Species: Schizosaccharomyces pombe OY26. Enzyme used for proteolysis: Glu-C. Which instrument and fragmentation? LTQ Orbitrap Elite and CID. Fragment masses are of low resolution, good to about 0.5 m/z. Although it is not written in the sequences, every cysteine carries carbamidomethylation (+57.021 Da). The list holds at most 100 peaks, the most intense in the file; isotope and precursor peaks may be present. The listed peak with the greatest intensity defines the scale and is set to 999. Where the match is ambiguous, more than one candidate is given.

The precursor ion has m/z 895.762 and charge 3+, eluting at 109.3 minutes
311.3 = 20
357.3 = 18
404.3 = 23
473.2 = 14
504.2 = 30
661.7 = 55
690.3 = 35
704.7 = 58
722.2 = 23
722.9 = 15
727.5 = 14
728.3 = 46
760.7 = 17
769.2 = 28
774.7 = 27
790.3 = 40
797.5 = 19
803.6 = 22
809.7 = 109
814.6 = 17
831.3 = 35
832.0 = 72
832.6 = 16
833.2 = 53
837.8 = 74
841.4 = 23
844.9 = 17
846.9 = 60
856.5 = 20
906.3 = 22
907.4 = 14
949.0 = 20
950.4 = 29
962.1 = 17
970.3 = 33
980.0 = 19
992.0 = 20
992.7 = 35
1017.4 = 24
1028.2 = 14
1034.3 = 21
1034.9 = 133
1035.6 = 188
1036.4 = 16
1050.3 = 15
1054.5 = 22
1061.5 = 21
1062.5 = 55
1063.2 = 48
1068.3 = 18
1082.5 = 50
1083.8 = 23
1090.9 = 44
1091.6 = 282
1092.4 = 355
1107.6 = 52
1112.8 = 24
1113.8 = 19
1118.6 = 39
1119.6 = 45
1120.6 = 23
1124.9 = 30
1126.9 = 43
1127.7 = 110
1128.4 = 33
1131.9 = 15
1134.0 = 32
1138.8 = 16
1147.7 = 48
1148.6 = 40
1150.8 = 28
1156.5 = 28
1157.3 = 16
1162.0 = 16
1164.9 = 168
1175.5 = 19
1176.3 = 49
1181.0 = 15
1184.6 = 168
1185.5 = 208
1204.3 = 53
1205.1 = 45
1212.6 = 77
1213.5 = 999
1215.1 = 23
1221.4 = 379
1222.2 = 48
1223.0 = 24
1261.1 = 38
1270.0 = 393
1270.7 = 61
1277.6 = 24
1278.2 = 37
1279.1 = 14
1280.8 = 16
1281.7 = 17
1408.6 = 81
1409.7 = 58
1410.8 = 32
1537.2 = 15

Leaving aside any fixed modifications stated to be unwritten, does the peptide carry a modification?
No, none.

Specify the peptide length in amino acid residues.
Length: 23 residues.

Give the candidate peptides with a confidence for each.
MLIDDDEERYQKQFSGLIADGIE
Estimated probability: 0.99

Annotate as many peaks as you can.
504.2 -> y5, 1164.9 -> y20++, 1221.4 -> y21++, 1408.6 -> b11, 1034.9 -> b17++, 1091.6 -> b18++, 1184.6 -> b20++, 1213.5 -> b21++, 1270.0 -> b22++, 856.5 -> y9-H2O, 1409.7 -> b11 iso1

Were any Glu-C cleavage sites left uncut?
n = 2; after E7 and E8.

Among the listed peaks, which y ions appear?
y5, y20 and y21.

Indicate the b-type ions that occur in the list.
b11, b17, b18, b20, b21 and b22.

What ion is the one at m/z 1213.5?
Identity of m/z 1213.5: b21++ - the first 21 residues (MLIDDDEERYQKQFSGLIADG), charge 2+.